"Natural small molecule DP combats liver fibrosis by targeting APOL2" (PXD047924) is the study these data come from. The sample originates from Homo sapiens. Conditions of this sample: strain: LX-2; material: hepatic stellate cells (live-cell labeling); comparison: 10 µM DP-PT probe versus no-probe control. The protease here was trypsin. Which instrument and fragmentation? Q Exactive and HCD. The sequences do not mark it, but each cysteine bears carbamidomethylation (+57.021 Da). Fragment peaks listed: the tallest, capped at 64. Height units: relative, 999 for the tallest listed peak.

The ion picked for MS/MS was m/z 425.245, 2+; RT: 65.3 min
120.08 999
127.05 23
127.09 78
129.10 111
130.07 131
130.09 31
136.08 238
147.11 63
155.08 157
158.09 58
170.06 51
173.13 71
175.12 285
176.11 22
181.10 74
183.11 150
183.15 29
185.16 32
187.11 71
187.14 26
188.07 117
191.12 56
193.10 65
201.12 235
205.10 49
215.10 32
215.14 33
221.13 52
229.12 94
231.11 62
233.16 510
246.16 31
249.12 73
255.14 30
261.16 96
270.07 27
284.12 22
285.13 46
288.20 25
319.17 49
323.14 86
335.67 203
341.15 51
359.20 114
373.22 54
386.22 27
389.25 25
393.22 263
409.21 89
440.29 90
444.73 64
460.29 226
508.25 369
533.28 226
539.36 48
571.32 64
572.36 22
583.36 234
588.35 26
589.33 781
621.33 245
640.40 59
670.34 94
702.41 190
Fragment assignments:
* 175.12 = y1
* 288.20 = y2
* 389.25 = y3
* 460.29 = y4
* 589.33 = y5
* 702.41 = y6
* 261.16 = b2
* 158.09 = y1-NH3
* 571.32 = y5-H2O
* 233.16 = a2
* 187.14 = int. TL-CO
* 215.14 = int. TL
* 120.08 = Imm-F
Likeliest peptide: FLEATLR, probability 99%
Cleavages seen: 6 of 6
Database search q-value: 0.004
Protein: Glutaminyl-peptide cyclotransferase-like protein (QPCTL, Q9NXS2)
Position in protein: 118-124
Taxon: Homo sapiens
Precursor neutral mass: 848.475 Da
Stretches of unproven order: none